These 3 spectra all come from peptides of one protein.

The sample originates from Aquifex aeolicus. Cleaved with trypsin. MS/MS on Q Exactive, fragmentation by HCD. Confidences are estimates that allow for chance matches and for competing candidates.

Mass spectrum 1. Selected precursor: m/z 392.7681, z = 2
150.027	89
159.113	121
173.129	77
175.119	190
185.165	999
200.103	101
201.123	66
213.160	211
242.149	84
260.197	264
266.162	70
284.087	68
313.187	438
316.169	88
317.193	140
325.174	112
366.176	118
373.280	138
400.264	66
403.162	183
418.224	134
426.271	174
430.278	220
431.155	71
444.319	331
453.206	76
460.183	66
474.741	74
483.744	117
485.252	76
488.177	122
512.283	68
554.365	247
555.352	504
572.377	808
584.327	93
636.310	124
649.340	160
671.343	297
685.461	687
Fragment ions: a2 (185.165), internal QA (200.103), b2 (213.160), internal LQ (242.149), y2 (260.197), internal LQA (313.187), y3 (373.280), internal LQAL (426.271), y4 (444.319), y5-NH3 (555.352), y5 (572.377), y6 (685.461)
Top candidate: VLQALLK [99%]

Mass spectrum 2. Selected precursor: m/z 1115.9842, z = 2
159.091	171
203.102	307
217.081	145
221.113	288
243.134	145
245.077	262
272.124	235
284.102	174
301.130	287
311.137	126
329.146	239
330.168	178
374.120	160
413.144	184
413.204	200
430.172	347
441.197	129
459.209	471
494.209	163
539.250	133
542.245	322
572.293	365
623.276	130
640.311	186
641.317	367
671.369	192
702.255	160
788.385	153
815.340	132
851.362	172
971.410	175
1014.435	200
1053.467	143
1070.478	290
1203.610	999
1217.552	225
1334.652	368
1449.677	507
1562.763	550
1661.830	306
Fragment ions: imm(W) (159.091), y2-H2O (203.102), y2 (221.113), b2-NH3 (284.102), b2 (301.130), internal DEE (374.120), b3-NH3 (413.144), internal PISD (413.204), b3 (430.172), y5 (494.209), internal EVFY (539.250), internal PISDE (542.245), b5-NH3 (623.276), b5 (640.311), internal PISDEV (641.317), y8 (851.362), b8 (971.410), y9 (1014.435), b9 (1070.478), b10 (1217.552)
Top candidate: WNEPISDEVFYLDEEGSTT [99%]

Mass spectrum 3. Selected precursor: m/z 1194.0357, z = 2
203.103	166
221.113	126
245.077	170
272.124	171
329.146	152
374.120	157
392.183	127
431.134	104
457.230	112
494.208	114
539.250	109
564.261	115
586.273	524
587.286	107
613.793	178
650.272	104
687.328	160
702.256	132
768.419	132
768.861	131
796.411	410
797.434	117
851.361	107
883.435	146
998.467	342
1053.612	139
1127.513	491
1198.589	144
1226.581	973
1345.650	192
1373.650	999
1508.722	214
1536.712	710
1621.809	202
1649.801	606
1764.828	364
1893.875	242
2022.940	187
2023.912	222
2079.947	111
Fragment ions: y2-H2O (203.103), y2 (221.113), internal DE (245.077), internal DEE (374.120), internal YLD (392.183), b3 (457.230), y5 (494.208), internal EVFY (539.250), b4 (586.273), b10(2+) (613.793), b11(2+) (687.328), a6 (768.419), b12(2+) (768.861), b6 (796.411), y8 (851.361), b7 (883.435), b8 (998.467), b9 (1127.513), a10 (1198.589), b10 (1226.581), a11 (1345.650), b11 (1373.650), a12 (1508.722), b12 (1536.712), a13 (1621.809), b13 (1649.801), b14 (1764.828), b15 (1893.875), b17 (2079.947)
Top candidate: RWNEPISDEVFYLDEEGSTT [99%]

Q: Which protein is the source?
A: N(4)-bis(aminopropyl)spermidine synthase (bpsA, O67635).

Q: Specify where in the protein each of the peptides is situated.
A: VLQALLK (27-33), RWNEPISDEVFYLDEEGSTT (336-355), WNEPISDEVFYLDEEGSTT (337-355).

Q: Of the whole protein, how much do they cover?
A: Coverage 8% (27/355 residues).